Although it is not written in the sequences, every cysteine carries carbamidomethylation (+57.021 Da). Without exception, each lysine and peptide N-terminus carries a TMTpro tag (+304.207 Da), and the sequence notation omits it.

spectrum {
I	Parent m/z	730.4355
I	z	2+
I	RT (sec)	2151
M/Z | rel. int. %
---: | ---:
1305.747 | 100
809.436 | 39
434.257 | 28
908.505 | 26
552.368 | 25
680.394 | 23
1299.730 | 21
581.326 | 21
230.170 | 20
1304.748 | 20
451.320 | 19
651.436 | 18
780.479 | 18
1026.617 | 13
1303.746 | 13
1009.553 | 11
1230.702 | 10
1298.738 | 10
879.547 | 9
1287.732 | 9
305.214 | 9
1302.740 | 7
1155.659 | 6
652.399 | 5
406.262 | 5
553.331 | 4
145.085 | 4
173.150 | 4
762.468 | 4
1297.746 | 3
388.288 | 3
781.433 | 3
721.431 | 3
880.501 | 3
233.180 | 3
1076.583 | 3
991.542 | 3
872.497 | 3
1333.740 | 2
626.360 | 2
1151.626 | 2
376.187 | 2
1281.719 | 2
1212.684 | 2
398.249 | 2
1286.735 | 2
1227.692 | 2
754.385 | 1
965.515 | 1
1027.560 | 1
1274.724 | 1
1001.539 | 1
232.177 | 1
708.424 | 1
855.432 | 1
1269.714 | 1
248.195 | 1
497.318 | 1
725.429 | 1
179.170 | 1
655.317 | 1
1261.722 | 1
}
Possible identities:
#1 EFLDVTK [0.90]
Molecular formula: C55[13C]14H112N10[15N]4O19
Theoretical neutral mass: 1458.8579 Da
Precursor error: -1.0 ppm
Bonds covered: 5 of 6
Source protein: Cystatin domain-containing protein 1 (Cstdc1, Q8VII3)
Location: 24-30
Taxon: Mus musculus
Precursor neutral mass: 1458.856 Da
Fragment ions:
b4: 809.436
b1: 434.257
b5: 908.505
y2: 552.368
b2: 581.326
y1: 451.320
y3: 651.436
y6: 1026.617
b6: 1009.553
y5: 879.547
intact tag: 305.214
a1: 406.262
a2: 553.331
precursor-H2O++: 721.431
b6-H2O: 991.542
int FLD: 376.187

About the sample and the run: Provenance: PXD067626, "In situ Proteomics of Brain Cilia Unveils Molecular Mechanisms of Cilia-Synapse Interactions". Sample organism: Mus musculus. Experimental condition: extract: streptavidin-enriched biotinylated proteins; fraction: fraction 5. Cleavage enzyme: trypsin. These are HCD spectra.